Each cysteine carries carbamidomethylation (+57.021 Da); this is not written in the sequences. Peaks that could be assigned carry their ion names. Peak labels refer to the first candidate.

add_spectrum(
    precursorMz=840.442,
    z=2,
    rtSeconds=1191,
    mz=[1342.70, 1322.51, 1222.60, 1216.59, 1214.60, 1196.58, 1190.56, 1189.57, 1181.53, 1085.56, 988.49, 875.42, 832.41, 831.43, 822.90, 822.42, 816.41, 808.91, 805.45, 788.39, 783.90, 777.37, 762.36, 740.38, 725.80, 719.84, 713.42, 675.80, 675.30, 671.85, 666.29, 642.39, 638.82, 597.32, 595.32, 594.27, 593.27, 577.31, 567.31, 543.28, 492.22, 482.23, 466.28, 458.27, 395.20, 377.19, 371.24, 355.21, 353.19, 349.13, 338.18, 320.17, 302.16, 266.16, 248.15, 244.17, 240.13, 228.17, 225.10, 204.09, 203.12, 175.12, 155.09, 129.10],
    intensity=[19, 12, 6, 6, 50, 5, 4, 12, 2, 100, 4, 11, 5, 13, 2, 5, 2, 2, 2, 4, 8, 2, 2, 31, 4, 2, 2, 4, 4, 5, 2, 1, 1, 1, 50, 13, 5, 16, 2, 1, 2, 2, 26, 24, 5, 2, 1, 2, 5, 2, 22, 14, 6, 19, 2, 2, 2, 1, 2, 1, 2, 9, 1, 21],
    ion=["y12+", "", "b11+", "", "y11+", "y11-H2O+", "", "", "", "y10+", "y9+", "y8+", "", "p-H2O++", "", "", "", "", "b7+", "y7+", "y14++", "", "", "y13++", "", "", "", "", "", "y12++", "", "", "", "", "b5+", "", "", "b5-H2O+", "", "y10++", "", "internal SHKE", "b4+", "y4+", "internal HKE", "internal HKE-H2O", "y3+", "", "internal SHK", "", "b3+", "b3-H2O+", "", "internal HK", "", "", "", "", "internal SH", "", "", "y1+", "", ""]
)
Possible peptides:
  LSHKEPISSQDSPVR (99%)
Elemental formula: C71H118N22O25; Share of listed intensity explained: 76%; Cleavages seen: 11 of 14; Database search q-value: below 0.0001; Source protein: Microtubule-actin cross-linking factor 1 (A0A7M7Q4I4); Protein positions: 4495-4509; Protein's organism: Nasonia vitripennis; Observed mass: 1678.869 Da

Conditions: The sample was obtained from Nasonia vitripennis. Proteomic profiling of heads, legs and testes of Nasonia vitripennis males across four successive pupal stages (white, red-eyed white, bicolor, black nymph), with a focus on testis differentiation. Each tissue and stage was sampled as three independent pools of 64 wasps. Cleaved with trypsin. The instrument in this experiment was Q Exactive HF.